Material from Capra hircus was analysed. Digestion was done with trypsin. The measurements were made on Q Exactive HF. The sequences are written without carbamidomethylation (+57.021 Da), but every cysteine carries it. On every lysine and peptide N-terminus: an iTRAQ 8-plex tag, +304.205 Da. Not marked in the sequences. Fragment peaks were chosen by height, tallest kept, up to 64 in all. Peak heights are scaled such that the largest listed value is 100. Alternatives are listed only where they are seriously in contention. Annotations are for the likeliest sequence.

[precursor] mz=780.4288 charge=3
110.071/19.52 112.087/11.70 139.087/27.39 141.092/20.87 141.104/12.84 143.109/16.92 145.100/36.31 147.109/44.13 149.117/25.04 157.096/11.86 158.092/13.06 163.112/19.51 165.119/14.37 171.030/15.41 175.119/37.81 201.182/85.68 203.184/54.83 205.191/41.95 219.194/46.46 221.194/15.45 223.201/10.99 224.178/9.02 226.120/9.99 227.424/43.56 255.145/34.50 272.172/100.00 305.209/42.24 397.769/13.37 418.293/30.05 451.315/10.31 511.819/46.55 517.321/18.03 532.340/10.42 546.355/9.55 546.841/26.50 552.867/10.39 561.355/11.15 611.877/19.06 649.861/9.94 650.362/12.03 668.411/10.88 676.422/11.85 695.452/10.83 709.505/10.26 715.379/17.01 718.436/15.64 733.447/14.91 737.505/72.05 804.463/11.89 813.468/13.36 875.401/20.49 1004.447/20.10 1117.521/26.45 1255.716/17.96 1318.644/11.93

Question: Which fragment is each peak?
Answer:
112.087,Imm-R-NH3
158.092,y1-NH3
175.119,y1
255.145,y2-NH3
272.172,y2
305.209,tag ion
418.293,b1
511.819,b4^2
561.355,b5^2
611.877,b6^2
668.411,b7^2
715.379,y7
804.463,b9-NH3^2
875.401,y8
1004.447,y9
1117.521,y10

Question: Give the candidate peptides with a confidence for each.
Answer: LGKDVTLECVSAGEPR (confidence 99%)

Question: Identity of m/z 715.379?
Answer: Peak m/z 715.379 -> y7: the last 7 residues (VSAGEPR), charge 1+.

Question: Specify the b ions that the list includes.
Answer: b1, b4, b5, b6 and b7.